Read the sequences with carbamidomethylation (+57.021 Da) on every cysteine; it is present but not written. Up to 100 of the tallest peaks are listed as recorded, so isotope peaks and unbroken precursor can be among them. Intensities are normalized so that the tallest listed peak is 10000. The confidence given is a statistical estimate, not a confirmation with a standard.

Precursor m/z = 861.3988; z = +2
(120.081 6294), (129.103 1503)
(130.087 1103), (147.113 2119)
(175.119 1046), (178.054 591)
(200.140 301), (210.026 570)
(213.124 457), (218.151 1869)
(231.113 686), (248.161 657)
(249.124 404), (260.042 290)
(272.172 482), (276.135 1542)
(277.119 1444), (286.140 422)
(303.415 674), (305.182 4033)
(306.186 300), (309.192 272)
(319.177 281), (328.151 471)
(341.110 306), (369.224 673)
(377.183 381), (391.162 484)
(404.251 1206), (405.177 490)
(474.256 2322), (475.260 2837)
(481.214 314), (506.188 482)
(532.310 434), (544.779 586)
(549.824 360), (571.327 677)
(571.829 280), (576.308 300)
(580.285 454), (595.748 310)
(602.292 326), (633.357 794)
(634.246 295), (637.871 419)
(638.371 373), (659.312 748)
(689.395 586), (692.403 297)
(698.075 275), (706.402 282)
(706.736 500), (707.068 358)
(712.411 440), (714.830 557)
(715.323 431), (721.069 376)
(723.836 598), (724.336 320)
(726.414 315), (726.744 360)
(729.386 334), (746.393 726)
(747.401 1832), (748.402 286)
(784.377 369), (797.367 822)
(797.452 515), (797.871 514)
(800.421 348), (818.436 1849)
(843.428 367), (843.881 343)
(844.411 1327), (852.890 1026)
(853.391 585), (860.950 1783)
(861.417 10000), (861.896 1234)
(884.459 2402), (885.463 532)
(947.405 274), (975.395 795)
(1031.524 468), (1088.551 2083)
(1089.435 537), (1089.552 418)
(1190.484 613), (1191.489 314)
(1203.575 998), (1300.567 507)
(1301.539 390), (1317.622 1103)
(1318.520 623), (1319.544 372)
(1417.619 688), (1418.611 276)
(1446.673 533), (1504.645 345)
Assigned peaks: 147.113 y1, 218.151 y2, 305.182 y3, 404.251 y4, 532.310 y5, 633.357 y6, 747.401 y7, 884.459 y8, 1031.524 y9, 1088.551 y10, 544.779 y10²⁺, 1203.575 y11, 602.292 y11²⁺, 1317.622 y12, 659.312 y12²⁺, 1446.673 y13, 723.836 y13²⁺, 797.367 y14²⁺, 276.135 b3, 405.177 b4, 634.246 b6, 975.395 b9, 1089.435 b10, 1190.484 b11, 595.748 b11²⁺, 1417.619 b13, 1504.645 b14, 129.103 y1-H2O, 130.087 y1-NH3, 200.140 y2-H2O, 729.386 y7-H2O, 714.830 y13-H2O²⁺, 377.183 a4, 947.405 a9, 852.890 parent-NH3²⁺, 249.124 internal FE-CO, 277.119 internal FE, 391.162 internal FEN, 481.214 internal HNTQ, 506.188 internal FEND, 120.081 imm. F, 306.186 y3 M+1, 724.336 y13²⁺ M+1, 748.402 y7 M+1, 797.871 y14²⁺ M+1, 853.391 parent-NH3²⁺ M+1, 885.463 y8 M+1, 1089.552 y10 M+1, 1191.489 b11 M+1, 1418.611 b13 M+1
Peptide: GAFENDGFHNTQVSAK
Chance of being right: 99%
Not ruled out: n/a
Monoisotopic mass: 1720.7805 Da; Mass error: +1.5 ppm; Bond coverage: 14 of 15; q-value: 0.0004; Protein: Putative Vitamin B12 transporter BtuB (NITINOP_2550, A0A0S4L0I7); Organism: Candidatus Nitrospira; Order not shown by the fragments: G1-A2

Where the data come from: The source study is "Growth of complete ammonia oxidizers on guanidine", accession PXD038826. The specimen is from Candidatus Nitrospira inopinata. Proteomics of the comammox bacterium Nitrospira inopinata grown on guanidine or ammonium as sole substrate. The design compares protein expression between the two substrate treatments, with replicate cultures. Proteins were subjected to digestion with trypsin. Acquisition: HCD on Q Exactive HF.